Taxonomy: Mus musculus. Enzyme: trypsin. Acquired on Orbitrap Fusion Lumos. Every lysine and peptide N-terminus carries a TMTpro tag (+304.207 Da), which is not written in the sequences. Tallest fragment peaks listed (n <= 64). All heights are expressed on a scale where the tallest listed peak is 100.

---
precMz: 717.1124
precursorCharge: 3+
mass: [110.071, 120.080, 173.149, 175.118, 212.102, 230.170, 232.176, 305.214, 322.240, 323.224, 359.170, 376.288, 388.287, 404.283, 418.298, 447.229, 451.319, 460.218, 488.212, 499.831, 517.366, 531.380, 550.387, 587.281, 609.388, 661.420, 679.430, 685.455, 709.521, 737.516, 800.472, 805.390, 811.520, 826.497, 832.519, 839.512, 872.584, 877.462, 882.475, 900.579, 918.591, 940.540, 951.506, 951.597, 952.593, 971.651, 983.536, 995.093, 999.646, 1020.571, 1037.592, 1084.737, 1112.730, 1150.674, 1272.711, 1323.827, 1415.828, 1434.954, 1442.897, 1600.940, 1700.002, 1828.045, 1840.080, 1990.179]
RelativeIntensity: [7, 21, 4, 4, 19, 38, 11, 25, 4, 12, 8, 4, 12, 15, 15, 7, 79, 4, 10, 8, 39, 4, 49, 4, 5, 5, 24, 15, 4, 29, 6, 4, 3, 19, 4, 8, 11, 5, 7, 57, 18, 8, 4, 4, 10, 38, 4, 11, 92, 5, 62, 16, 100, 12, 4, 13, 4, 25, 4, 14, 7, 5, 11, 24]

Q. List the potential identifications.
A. KYVLPNFEVK [99%]

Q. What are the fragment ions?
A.
120.080	immonium F
212.102	internal PN
305.214	tag ion
359.170	internal PNF
451.319	y1
488.212	internal PNFE
550.387	y2
587.281	internal PNFEV
661.420	y3-H2O
679.430	y3
709.521	a1
737.516	b1
800.472	b8^2
826.497	y4
872.584	a2
900.579	b2
940.540	y5
971.651	a3
999.646	b3
1020.571	y6-NH3
1037.592	y6
1084.737	a4
1112.730	b4
1150.674	y7
1323.827	b6

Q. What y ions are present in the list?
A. y1, y2, y3, y4, y5, y6 and y7.